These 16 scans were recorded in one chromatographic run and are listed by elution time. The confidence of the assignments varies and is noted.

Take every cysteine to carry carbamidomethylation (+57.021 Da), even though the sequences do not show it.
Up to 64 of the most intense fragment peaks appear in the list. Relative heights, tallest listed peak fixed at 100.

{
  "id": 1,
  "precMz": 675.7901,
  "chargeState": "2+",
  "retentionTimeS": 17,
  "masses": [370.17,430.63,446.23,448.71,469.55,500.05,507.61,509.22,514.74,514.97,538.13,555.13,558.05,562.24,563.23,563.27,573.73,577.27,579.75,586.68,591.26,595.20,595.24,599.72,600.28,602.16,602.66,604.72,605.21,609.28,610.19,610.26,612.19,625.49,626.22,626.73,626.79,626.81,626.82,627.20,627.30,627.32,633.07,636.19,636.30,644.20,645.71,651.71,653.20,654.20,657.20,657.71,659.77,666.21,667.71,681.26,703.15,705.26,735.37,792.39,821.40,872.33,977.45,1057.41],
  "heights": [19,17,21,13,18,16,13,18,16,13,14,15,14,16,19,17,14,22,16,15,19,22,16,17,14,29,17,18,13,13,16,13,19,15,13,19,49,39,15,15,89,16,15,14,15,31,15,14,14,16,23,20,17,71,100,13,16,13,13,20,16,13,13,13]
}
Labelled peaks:
563.27 → y5
577.27 → y10-H3PO4^2
626.79 → prec-H3PO4^2
977.45 → b9-H3PO4
1057.41 → b9-H2O
Best candidate: VQS[+79.9663]HQQASEEK
Match confidence: probable
Mods: phosphorylation on S3 | Theoretical neutral mass: 1349.5613 Da | Cleavages seen: 1 of 10 | Observed mass: 1349.566 Da | Order taken from the database: V1-Q6, A7-K11

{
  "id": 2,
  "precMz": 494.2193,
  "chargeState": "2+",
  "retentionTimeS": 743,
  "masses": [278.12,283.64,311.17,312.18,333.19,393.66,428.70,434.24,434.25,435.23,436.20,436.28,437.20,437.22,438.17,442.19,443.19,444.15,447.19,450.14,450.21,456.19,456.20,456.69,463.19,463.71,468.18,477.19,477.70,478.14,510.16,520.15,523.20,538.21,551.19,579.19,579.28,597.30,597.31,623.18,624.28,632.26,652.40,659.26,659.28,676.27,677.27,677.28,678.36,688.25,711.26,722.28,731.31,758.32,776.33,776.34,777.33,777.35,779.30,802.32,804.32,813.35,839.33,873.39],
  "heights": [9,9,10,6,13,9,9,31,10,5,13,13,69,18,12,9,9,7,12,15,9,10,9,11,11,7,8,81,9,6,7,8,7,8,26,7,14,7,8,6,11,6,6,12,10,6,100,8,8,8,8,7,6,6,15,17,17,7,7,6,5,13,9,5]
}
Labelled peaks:
311.17 → b3
333.19 → y3
434.24 → y4
437.20 → y7^2
659.26 → y5-H2O
677.27 → y5
758.32 → y6-H2O
776.33 → y6
873.39 → y7
Best candidate: NPVY[+79.9663]TTGR
Match confidence: confident
Mods: phosphorylation on Y4 | Theoretical neutral mass: 986.4223 Da | Cleavages seen: 5 of 7 | Observed mass: 986.424 Da | Order taken from the database: T6-R8

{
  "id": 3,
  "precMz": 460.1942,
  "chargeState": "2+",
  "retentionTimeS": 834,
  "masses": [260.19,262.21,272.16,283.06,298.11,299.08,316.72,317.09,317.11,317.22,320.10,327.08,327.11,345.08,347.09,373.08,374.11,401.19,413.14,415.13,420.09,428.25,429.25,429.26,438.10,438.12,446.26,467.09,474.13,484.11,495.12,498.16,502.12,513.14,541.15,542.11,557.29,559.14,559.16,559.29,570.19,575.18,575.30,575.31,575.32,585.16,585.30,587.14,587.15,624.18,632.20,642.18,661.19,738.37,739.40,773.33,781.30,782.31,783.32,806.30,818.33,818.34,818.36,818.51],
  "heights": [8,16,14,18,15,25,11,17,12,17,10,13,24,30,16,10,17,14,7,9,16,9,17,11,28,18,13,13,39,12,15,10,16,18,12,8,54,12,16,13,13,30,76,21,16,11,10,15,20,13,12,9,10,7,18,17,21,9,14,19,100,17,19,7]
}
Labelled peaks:
260.19 → y2
317.09 → a2
317.22 → y3
327.08 → b2-H2O
345.08 → b2
428.25 → y4-H2O
446.26 → y4
474.13 → b3
484.11 → Y[+79.9663]EE-H2O internal
502.12 → Y[+79.9663]EE internal
557.29 → y5-H2O
575.30 → y5
585.16 → b4-H2O
642.18 → b5-H2O
818.33 → y6
Best candidate: TY[+79.9663]EEGLK
Match confidence: confident
Mods: phosphorylation on Y2 | Theoretical neutral mass: 918.3736 Da | Cleavages seen: 5 of 6 | Observed mass: 918.374 Da | Order taken from the database: L6-K7

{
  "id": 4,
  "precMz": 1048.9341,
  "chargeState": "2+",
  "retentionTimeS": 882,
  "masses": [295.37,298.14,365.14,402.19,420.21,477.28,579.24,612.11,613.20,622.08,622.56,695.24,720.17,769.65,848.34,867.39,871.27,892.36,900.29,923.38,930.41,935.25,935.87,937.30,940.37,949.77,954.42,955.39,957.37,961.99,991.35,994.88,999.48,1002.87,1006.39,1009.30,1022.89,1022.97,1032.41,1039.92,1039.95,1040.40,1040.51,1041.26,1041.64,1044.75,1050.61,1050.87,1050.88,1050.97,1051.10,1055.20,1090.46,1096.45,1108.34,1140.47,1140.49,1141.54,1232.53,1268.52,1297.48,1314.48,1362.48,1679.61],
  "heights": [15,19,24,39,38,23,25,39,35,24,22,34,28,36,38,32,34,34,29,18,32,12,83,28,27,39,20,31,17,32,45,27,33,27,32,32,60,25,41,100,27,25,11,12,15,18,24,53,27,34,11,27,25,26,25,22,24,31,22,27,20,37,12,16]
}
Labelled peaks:
298.14 → b3-NH3
402.19 → b4
477.28 → y4
613.20 → PY[+79.9663]SQG internal
848.34 → y14^2
867.39 → y7
954.42 → y8
957.37 → b8
1039.92 → prec-H2O^2
1040.40 → prec-NH3^2
1140.49 → y10
1268.52 → y11
1314.48 → b12-NH3
Best candidate: QVSSPY[+79.9663]SQGESTCETQTK
Match confidence: likely
Also possible: QVSSPYS[+79.9663]QGESTCETQTK [unlikely]
Observed mass: 2095.854 Da

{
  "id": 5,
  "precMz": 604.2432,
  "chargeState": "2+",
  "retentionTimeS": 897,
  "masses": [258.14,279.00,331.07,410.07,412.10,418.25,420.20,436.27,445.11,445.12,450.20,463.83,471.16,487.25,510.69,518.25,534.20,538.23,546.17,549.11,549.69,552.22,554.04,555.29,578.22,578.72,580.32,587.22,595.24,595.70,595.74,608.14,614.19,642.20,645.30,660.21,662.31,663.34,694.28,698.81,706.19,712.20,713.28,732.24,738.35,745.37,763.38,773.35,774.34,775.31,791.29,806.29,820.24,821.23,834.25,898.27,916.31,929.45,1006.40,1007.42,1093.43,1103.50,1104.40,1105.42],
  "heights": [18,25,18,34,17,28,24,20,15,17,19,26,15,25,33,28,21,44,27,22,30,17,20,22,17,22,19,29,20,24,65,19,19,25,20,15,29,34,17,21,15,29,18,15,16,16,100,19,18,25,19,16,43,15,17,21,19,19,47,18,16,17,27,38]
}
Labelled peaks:
258.14 → y2-NH3
445.11 → b3
546.17 → b4
595.24 → prec-H2O^2
595.74 → prec-NH3^2
642.20 → b5-H2O
645.30 → y5-NH3
660.21 → b5
745.37 → y6-H2O
763.38 → y6
820.24 → b6
1006.40 → y7
1093.43 → y8
Best candidate: NSY[+79.9663]TNCLQK
Match confidence: confident
Mods: phosphorylation on Y3 | Theoretical neutral mass: 1206.4740 Da | Cleavages seen: 6 of 8 | Observed mass: 1206.472 Da | Order taken from the database: L7-K9

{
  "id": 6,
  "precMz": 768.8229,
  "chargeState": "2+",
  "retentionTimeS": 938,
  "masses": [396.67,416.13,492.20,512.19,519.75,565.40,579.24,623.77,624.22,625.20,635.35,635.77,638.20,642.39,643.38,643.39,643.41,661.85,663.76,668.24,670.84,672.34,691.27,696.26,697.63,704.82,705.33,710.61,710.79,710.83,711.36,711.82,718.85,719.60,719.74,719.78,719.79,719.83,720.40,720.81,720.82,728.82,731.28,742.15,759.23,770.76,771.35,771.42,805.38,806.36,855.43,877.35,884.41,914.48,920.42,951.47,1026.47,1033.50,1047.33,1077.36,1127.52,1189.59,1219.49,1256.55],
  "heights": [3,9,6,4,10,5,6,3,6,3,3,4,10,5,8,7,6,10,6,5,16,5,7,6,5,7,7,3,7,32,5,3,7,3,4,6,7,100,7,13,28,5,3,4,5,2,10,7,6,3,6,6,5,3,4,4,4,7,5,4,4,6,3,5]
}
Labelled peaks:
512.19 → b4
642.39 → y6
668.24 → b6-H3PO4
719.83 → prec-H3PO4^2
771.42 → y7
920.42 → y8-H2O
Best candidate: RS[+79.9663]STSS[+79.9663]EPTPTVK
Match confidence: unlikely
Also possible: RSS[+79.9663]TSS[+79.9663]EPTPTVK [unlikely]; RSST[+79.9663]SS[+79.9663]EPTPTVK [unlikely]; RS[+79.9663]STS[+79.9663]SEPTPTVK [unlikely]
Observed mass: 1535.631 Da

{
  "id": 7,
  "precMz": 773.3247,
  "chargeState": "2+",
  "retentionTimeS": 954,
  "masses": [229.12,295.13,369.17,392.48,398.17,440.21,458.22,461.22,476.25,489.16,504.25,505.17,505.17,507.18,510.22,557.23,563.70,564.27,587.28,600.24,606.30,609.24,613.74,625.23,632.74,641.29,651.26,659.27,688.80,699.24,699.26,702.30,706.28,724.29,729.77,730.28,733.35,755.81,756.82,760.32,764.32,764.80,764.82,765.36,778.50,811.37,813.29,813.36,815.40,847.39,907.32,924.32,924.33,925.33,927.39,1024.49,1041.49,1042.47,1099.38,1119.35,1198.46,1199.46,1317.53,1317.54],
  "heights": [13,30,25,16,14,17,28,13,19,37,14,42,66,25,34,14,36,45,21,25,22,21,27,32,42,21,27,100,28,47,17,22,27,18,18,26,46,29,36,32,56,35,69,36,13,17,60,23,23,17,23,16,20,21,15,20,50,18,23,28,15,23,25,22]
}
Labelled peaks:
229.12 → b2
440.21 → b4-H2O
458.22 → b4
505.17 → y3
587.28 → b5-H2O
600.24 → y9-NH3^2
659.27 → y10^2
699.26 → y5
733.35 → b6
764.32 → prec-H2O^2
764.82 → prec-NH3^2
813.29 → y6
847.39 → b7
924.32 → y7-NH3
1041.49 → b9
1198.46 → y9-H2O
1199.46 → y9-NH3
1317.53 → y10
Best candidate: VETQFQNGHY[+79.9663]DK
Match confidence: probable
Mods: phosphorylation on Y10 | Theoretical neutral mass: 1544.6297 Da | Cleavages seen: 5 of 11 | Observed mass: 1544.635 Da | Order taken from the database: V1-E2, T3-Q4, F5-Q6, G8-H9, Y10-K12

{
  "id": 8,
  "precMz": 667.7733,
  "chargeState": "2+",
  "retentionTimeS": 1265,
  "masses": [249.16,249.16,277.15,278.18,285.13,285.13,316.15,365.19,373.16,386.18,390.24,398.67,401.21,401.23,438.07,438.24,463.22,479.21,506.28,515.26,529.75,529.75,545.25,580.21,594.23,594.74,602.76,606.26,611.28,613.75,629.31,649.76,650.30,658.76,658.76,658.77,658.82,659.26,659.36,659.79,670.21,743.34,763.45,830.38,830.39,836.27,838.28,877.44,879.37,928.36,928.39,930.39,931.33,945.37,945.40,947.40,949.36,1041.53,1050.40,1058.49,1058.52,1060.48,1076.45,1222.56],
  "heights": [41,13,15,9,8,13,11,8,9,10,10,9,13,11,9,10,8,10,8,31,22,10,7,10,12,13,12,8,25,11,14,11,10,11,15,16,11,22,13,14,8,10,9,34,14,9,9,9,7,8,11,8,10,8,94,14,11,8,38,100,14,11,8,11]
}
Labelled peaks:
285.13 → b2
386.18 → b3
594.23 → y9^2
658.76 → prec-H2O^2
659.26 → prec-NH3^2
836.27 → y6
931.33 → y7-H2O
949.36 → y7
1050.40 → y8
Best candidate: FHTLDSY[+79.9663]EDK
Match confidence: probable
Also possible: FHTLDS[+79.9663]YEDK [unlikely]
Mods: phosphorylation on Y7 | Theoretical neutral mass: 1333.5228 Da | Cleavages seen: 4 of 9 | Observed mass: 1333.532 Da | Order taken from the database: D5-K10

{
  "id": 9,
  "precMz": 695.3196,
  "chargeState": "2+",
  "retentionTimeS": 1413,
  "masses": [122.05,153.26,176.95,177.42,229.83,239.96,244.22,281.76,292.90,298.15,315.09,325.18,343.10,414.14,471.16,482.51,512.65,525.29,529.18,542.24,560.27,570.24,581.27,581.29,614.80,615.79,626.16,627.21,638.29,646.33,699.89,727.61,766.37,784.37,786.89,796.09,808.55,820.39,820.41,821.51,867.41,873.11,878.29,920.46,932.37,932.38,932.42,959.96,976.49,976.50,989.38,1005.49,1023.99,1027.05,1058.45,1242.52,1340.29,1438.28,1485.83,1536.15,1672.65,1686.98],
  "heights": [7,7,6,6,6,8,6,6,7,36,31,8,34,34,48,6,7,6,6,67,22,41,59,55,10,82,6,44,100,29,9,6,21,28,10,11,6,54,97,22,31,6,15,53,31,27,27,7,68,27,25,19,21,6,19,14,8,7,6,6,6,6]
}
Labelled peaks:
343.10 → b2
414.14 → b3
471.16 → b4
646.33 → prec-H3PO4^2
820.39 → y7
976.49 → y9
Best candidate: Y[+79.9663]VAGVSQAMQQK
Match confidence: probable
Mods: phosphorylation on Y1 | Theoretical neutral mass: 1388.6160 Da | Cleavages seen: 4 of 11 | Observed mass: 1388.625 Da | Order taken from the database: Y1-V2, S6-K12

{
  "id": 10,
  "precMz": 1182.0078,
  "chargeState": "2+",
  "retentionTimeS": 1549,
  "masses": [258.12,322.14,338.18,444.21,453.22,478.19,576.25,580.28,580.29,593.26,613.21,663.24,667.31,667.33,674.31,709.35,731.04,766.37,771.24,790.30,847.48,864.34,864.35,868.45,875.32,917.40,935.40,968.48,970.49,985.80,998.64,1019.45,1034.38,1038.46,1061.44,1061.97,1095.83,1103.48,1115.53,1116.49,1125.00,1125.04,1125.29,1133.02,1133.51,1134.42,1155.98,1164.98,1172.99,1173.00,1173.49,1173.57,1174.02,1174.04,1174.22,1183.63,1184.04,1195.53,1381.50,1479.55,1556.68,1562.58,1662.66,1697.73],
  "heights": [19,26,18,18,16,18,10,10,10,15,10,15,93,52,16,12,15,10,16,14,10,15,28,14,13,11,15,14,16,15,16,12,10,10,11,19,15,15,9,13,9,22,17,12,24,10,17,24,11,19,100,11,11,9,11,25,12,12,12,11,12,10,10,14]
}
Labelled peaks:
444.21 → b4
580.29 → y4
667.31 → y5
709.35 → b7-H3PO4
766.37 → y6
790.30 → b7-NH3
864.35 → b8
968.48 → y8
1061.44 → y19^2
1133.02 → prec-H3PO4^2
1133.51 → prec-H3PO4^2 isotope
1134.42 → b11-NH3
1173.00 → prec-H2O^2
1173.49 → prec-NH3^2
1195.53 → y10-NH3
1479.55 → b14-NH3
1556.68 → y14
Best candidate: QIDSS[+79.9663]PVGGETDETTVSQNYR
Match confidence: probable
Mods: phosphorylation on S5 | Theoretical neutral mass: 2361.9962 Da | Cleavages seen: 8 of 20 | Observed mass: 2362.001 Da | Order taken from the database: Q1-I2, D3-S4, S5-V7, G9-E13, Q18-R21

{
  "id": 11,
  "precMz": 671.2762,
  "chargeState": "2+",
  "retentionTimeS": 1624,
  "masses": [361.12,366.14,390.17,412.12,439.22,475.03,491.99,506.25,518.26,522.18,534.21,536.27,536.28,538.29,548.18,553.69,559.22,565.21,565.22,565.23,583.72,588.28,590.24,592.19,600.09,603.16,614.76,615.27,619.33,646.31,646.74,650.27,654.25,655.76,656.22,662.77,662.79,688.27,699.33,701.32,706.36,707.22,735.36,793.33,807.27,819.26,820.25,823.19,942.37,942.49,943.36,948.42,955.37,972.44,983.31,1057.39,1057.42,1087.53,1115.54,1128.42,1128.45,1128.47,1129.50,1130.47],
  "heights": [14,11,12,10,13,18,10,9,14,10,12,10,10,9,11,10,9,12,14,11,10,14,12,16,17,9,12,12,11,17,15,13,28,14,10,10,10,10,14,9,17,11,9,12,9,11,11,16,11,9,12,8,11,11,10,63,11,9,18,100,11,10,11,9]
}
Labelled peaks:
390.17 → YPE internal
439.22 → y3
518.26 → y4-H2O
536.27 → y4
662.77 → prec-NH3^2
699.33 → y5
942.37 → y6
943.36 → y6 isotope
1057.39 → y7
1128.42 → y8
Best candidate: NVADY[+79.9663]YPEYK
Match confidence: confident
Mods: phosphorylation on Y5 | Theoretical neutral mass: 1340.5326 Da | Cleavages seen: 6 of 9 | Observed mass: 1340.538 Da | Order taken from the database: N1-V2, E8-K10

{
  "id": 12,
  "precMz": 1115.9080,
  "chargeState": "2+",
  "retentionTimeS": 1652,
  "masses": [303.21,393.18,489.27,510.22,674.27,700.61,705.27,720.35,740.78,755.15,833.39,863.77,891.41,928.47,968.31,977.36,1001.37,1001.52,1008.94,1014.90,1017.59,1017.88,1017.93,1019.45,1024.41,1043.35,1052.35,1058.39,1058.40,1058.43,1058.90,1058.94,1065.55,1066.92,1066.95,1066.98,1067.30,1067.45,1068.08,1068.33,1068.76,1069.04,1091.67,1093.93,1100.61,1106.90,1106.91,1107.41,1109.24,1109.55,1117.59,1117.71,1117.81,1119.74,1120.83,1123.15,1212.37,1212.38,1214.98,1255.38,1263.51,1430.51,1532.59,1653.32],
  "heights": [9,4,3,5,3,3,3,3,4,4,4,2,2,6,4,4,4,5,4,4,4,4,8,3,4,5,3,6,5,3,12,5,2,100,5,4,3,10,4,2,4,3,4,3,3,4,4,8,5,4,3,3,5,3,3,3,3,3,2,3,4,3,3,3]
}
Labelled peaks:
303.21 → y2
489.27 → y4
510.22 → y9^2
833.39 → y7
968.31 → b7
1019.45 → y9
1058.39 → y17^2
1066.92 → prec-H3PO4^2
1106.90 → prec-H2O^2
1107.41 → prec-NH3^2
1212.37 → b9
1263.51 → y11
1430.51 → y12
Best candidate: DY[+79.9663]LLSES[+79.9663]EDEGDNDGERK
Match confidence: possible
Also possible: DYLLS[+79.9663]ES[+79.9663]EDEGDNDGERK [unlikely]
Observed mass: 2229.801 Da

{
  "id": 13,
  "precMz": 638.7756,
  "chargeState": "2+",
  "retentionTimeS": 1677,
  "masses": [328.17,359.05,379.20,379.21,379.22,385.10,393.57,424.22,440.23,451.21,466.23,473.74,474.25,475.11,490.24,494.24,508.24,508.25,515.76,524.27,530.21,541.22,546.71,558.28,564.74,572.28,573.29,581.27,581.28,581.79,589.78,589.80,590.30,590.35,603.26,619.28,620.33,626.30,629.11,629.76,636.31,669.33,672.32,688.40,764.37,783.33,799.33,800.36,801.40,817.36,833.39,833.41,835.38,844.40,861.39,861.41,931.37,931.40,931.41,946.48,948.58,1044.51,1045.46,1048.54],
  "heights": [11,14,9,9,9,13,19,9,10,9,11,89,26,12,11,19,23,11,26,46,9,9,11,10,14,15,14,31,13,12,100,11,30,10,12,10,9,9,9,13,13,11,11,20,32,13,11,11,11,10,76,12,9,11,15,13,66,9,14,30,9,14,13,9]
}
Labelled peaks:
328.17 → b3-H2O
379.21 → y3
473.74 → y8-H3PO4^2
490.24 → y4-H2O
508.25 → y4
524.27 → y9-H3PO4^2
564.74 → y9-NH3^2
589.78 → prec-H3PO4^2
619.28 → y5-NH3
629.76 → prec-H2O^2
636.31 → y5
764.37 → y6
800.36 → b7-H3PO4
833.39 → y7-H3PO4
931.37 → y7
946.48 → y8-H3PO4
Best candidate: MTIS[+79.9663]QQEFGR
Match confidence: confident
Mods: phosphorylation on S4 | Theoretical neutral mass: 1275.5319 Da | Cleavages seen: 5 of 9 | Observed mass: 1275.537 Da | Order taken from the database: M1-I3, F8-R10

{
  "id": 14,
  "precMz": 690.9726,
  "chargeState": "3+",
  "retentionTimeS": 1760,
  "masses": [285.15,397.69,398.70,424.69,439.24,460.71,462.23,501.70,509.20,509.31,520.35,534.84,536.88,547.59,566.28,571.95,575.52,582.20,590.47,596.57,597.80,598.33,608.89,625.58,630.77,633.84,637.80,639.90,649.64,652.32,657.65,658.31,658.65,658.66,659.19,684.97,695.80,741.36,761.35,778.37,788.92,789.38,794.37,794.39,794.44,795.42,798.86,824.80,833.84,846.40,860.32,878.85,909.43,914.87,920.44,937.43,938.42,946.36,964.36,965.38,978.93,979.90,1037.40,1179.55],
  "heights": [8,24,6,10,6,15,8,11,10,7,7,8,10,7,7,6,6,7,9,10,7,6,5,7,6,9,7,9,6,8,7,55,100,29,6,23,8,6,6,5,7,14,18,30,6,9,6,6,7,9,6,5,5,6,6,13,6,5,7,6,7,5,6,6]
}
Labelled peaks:
397.69 → y8^2
597.80 → y12^2
658.31 → prec-H3PO4^3
658.65 → prec-H3PO4^3 isotope
684.97 → prec-H2O^3
794.39 → y8
846.40 → y17^2
937.43 → b10-H3PO4
946.36 → b9-H2O
964.36 → b9
1179.55 → b12-H3PO4
Best candidate: T[+79.9663]PTDPGLDSALEPSGDPHGK
Match confidence: probable
Also possible: TPT[+79.9663]DPGLDSALEPSGDPHGK [unlikely]
Mods: phosphorylation on T1 | Theoretical neutral mass: 2069.8943 Da | Cleavages seen: 4 of 19 | Observed mass: 2069.896 Da | Order taken from the database: T1-T3, D4-D8, A10-E12, P13-K20

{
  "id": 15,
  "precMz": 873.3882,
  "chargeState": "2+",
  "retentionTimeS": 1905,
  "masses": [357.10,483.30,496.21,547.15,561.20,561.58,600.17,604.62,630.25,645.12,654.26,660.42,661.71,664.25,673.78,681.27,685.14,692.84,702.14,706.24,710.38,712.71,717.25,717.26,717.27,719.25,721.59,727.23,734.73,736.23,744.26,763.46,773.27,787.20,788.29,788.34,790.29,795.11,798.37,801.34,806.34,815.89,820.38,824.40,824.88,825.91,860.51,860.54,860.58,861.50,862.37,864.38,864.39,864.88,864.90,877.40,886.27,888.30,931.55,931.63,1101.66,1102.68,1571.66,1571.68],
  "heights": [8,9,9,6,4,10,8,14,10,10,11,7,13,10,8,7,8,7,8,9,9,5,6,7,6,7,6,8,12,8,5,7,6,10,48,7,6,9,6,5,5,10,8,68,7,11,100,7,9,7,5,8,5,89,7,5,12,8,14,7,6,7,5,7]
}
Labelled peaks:
547.15 → b5-H3PO4
645.12 → b5
664.25 → b12-H2O^2
702.14 → b6
717.25 → b7-H3PO4
763.46 → y6
788.29 → b8-H3PO4
824.40 → prec-H3PO4^2
860.51 → y7
864.38 → prec-H2O^2
864.88 → prec-NH3^2
886.27 → b8
931.55 → y8
1101.66 → y10
1571.66 → b14
Best candidate: CS[+79.9663]DSDGLAPPQHLIR
Match confidence: possible
Also possible: CSDS[+79.9663]DGLAPPQHLIR [unlikely]
Observed mass: 1744.762 Da

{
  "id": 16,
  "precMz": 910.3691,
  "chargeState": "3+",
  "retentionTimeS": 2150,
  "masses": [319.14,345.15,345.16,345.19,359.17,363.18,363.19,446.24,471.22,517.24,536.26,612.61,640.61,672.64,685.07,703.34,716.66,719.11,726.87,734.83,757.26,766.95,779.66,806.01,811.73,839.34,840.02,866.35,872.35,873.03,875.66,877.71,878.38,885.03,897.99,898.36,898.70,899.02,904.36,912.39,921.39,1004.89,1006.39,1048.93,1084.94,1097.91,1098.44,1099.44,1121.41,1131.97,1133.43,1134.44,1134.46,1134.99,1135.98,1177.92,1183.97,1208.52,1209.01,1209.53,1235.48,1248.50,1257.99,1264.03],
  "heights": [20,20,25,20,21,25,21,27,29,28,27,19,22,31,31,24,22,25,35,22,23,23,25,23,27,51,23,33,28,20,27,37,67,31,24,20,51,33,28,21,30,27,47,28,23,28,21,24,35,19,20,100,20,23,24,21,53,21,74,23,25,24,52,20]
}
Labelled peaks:
345.16 → b3-H2O
517.24 → b5-H2O
734.83 → y12^2
872.35 → y21^3
877.71 → prec-H3PO4^3
904.36 → prec-H2O^3
912.39 → y15-H2O^2
921.39 → y15^2
1004.89 → y16^2
1048.93 → y17-H3PO4^2
1097.91 → y17^2
1134.99 → y19-H3PO4^2
1183.97 → y19^2
1208.52 → y20-H3PO4^2
1248.50 → y20-H2O^2
Best candidate: NTFTAWS[+79.9663]DEESDYEIDDRDVNK
Match confidence: likely
Also possible: NTFTAWSDEES[+79.9663]DYEIDDRDVNK [unlikely]; NTFTAWSDEESDY[+79.9663]EIDDRDVNK [unlikely]
Observed mass: 2728.085 Da

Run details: The material is from Homo sapiens. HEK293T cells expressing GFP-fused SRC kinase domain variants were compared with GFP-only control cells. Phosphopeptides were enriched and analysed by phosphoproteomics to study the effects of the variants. Recorded for this sample: strain: HEK293T; material: cell lysate; extract: TiO2 phosphopeptide enrichment. The digest was prepared with trypsin.